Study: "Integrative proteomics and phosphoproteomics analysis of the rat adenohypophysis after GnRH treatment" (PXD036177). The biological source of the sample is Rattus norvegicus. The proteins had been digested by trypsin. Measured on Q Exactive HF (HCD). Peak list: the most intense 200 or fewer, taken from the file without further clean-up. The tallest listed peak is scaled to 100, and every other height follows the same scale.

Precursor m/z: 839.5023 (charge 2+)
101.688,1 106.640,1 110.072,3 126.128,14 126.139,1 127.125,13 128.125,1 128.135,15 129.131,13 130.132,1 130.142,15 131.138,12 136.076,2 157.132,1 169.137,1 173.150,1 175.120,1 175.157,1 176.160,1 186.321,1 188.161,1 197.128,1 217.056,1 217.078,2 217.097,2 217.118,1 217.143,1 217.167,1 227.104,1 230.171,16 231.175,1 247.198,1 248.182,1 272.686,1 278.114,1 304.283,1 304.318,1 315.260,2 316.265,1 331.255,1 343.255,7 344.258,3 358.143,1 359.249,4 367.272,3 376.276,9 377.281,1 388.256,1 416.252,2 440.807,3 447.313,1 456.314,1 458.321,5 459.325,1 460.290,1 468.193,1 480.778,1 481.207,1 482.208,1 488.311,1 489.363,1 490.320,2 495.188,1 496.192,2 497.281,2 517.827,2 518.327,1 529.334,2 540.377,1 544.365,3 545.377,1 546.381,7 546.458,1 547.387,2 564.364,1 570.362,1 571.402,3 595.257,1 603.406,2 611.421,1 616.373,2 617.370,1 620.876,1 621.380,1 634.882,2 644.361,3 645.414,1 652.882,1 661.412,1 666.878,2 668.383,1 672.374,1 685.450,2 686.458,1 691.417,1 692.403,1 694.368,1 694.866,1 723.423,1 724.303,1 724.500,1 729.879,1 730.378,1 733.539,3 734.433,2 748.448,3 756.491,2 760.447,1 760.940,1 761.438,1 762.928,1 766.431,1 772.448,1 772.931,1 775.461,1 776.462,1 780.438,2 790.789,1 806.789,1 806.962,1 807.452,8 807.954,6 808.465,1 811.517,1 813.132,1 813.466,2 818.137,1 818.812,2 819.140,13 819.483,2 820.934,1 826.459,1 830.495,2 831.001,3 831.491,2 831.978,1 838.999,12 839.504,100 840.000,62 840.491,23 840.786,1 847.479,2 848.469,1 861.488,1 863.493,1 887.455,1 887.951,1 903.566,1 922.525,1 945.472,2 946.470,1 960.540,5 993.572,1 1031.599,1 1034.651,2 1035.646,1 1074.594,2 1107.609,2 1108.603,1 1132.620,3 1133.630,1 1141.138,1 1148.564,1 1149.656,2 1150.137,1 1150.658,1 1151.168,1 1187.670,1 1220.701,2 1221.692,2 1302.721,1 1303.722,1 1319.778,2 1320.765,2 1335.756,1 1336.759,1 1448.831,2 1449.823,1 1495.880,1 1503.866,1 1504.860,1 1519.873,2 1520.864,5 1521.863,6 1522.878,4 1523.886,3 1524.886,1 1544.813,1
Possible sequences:
  [TMT6plex]-LWDWDK[TMT6plex]K[TMT6plex] | 0.90
Formula: C72[13C]12H127N14[15N]3O18; Mass error: +2.5 ppm; Intensity explained: 56%; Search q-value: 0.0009; Protein match: Coatomer subunit beta' (Copb2, O35142); Protein positions: 125-131; Neutral mass: 1676.990 Da; Order taken from the database: W4-D5
Assignments: reporter at 126.128 | reporter at 127.125 | reporter at 128.125 | reporter at 128.135 | reporter at 129.131 | reporter at 130.132 | reporter at 130.142 | reporter at 131.138 | whole tag at 230.171 | whole tag iso1 at 231.175 | a1 at 315.260 | a1 iso1 at 316.265 | b1 at 343.255 | b1 iso1 at 344.258 | y1-17 at 359.249 | y1 at 376.276 | y1 iso1 at 377.281 | y4(2+) at 517.827 | y4(2+) iso1 at 518.327 | b2 at 529.334 | a3 at 616.373 | b3 at 644.361 | y6(2+) at 668.383 | y2 at 733.539 | precursor-18(2+) at 830.495 | precursor-17(2+) at 831.001 | precursor(2+) at 839.504 | precursor(2+) iso1 at 840.000 | b5 at 945.472 | b5 iso1 at 946.470 | y4 at 1034.651 | y4 iso1 at 1035.646 | y5-17 at 1132.620 | y5-17 iso1 at 1133.630 | y5 at 1149.656 | y5 iso1 at 1150.658 | b6 at 1302.721 | b6 iso1 at 1303.722 | y6 at 1335.756 | y6 iso1 at 1336.759
Probably mixed in: [TMT6plex]-M[Oxidation]QLK[TMT6plex]PMEINPEMLNK[TMT6plex] [z=3] - y2 at 490.320 | y3 at 603.406 | y5 at 863.493 | y6 at 960.540 | y8 at 1187.670 | y11 at 1544.813